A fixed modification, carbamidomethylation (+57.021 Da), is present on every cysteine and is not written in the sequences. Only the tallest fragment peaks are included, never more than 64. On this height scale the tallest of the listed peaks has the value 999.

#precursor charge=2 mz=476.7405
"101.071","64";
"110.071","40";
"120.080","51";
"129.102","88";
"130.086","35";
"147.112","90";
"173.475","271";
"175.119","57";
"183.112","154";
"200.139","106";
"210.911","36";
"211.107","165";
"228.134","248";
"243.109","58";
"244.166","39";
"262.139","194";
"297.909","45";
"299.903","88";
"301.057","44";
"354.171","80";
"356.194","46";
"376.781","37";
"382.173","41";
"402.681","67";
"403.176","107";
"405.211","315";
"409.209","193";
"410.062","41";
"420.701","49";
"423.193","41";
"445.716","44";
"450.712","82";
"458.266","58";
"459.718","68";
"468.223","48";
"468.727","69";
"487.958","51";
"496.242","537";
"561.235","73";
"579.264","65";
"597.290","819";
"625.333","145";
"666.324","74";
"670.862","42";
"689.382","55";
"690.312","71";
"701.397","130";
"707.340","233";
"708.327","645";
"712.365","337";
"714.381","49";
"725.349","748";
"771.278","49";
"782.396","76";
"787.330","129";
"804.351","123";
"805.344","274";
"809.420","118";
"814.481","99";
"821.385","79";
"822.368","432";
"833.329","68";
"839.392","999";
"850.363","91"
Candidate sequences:
  LNQTSFDK, 99%
Modifications: none
Precursor mass error: +0.3 ppm
Bond coverage: 7 of 7
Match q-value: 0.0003
Species: Schizosaccharomyces japonicus
Precursor neutral mass: 951.466 Da
Order not shown by the fragments: none
Peaks accounted for: 101.071 [imm(Q)], 120.080 [imm(F)], 129.102 [y1-18], 130.086 [y1-17], 147.112 [y1], 200.139 [a2], 211.107 [b2-17], 228.134 [b2], 243.109 [internal NQ], 262.139 [y2], 354.171 [y6-18^2], 356.194 [b3], 409.209 [y3], 468.223 [precursor-17^2], 496.242 [y4], 597.290 [y5], 707.340 [y6-18], 708.327 [y6-17], 725.349 [y6], 821.385 [y7-18], 822.368 [y7-17], 839.392 [y7]

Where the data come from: Organism: Schizosaccharomyces japonicus. The study asks which proteins stably or transiently associate with the nuclear poly(A)-binding protein Pab2 in fission yeast Schizosaccharomyces japonicus, as part of work on Pab2's role in centromeric heterochromatin. Biotinylated proteins from a strain expressing Pab2-TurboID were compared with those from the untagged parental strain. Experimental condition: material: vegetative cells; genotype: Pab2-TurboID fusion; treatment: bait: Pab2-TurboID proximity labeling; extract: streptavidin enrichment of biotinylated proteins. The protease here was trypsin. The mass spectrometer used was Orbitrap Fusion, with HCD as the fragmentation method.